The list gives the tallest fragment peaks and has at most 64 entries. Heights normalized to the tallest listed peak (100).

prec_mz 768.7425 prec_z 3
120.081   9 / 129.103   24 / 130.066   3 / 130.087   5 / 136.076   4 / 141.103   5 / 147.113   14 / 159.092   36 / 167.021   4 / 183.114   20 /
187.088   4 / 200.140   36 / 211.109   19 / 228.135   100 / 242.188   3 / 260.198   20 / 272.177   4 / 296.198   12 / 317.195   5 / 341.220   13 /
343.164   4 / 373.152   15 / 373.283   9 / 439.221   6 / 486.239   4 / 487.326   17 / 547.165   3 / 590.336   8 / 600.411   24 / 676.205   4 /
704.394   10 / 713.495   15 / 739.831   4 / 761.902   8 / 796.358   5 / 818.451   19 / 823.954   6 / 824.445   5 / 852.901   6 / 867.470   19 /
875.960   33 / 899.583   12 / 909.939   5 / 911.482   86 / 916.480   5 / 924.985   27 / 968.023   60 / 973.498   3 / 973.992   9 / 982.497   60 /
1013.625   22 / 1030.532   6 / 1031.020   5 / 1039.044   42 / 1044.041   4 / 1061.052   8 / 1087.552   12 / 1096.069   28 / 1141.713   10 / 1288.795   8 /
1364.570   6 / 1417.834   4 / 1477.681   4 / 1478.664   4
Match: INIDDSNDEFKNWILNIIK
Confidence in the match: 0.99
Modified residues: none; Molecular formula: C104H162N26O33; Monoisotopic mass: 2303.1798 Da; Intensity explained: 64%; Bond coverage: 17 of 18; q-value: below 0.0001; Protein: CutA1 divalent ion tolerance protein Related Protein (MMP1163, Q6LY30); Protein positions: 86-104; Taxon: Methanococcus maripaludis; Order not fixed by the main ion series: N7-D8
Peak identities:
120.081   9 [immonium F] / 129.103   24 [y1-H2O] / 130.066   3 [?] / 130.087   5 [y1-NH3] / 136.076   4 [?] / 141.103   5 [?] / 147.113   14 [y1] / 159.092   36 [immonium W] / 167.021   4 [?] / 183.114   20 [?] /
187.088   4 [?] / 200.140   36 [a2] / 211.109   19 [b2-NH3] / 228.135   100 [b2] / 242.188   3 [y2-H2O] / 260.198   20 [y2] / 272.177   4 [?] / 296.198   12 [?] / 317.195   5 [?] / 341.220   13 [b3] /
343.164   4 [int NID] / 373.152   15 [?] / 373.283   9 [y3] / 439.221   6 [b4-NH3] / 486.239   4 [?] / 487.326   17 [y4] / 547.165   3 [?] / 590.336   8 [?] / 600.411   24 [y5] / 676.205   4 [?] /
704.394   10 [?] / 713.495   15 [y6] / 739.831   4 [?] / 761.902   8 [?] / 796.358   5 [b13^2] / 818.451   19 [?] / 823.954   6 [y13^2] / 824.445   5 [?] / 852.901   6 [b14^2] / 867.470   19 [y14^2] /
875.960   33 [?] / 899.583   12 [y7] / 909.939   5 [?] / 911.482   86 [?] / 916.480   5 [y15-NH3^2] / 924.985   27 [y15^2] / 968.023   60 [?] / 973.498   3 [y16-H2O^2] / 973.992   9 [y16-NH3^2] / 982.497   60 [y16^2] /
1013.625   22 [y8] / 1030.532   6 [y17-NH3^2] / 1031.020   5 [?] / 1039.044   42 [y17^2] / 1044.041   4 [?] / 1061.052   8 [?] / 1087.552   12 [y18-NH3^2] / 1096.069   28 [y18^2] / 1141.713   10 [y9] / 1288.795   8 [y10] /
1364.570   6 [?] / 1417.834   4 [y11] / 1477.681   4 [?] / 1478.664   4 [?]

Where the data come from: The study's record names Nitratidesulfovibrio vulgaris str. Hildenborough and Methanococcus maripaludis S2. Stationary-phase cells pelleted, washed, sonicated in Tris; 100 µg protein reduced, alkylated and trypsin-digested by protein aggregation capture; peptides analysed by EASY nanoLC1000 with Orbitrap Exploris 480 MS/MS, label-free. Sample conditions: material: whole cells; medium: CCMA medium, anaerobic, 37 °C; time: stationary phase. Proteolysis was carried out with trypsin. The fragmentation method was HCD, and the measurements were made on Orbitrap Exploris 480.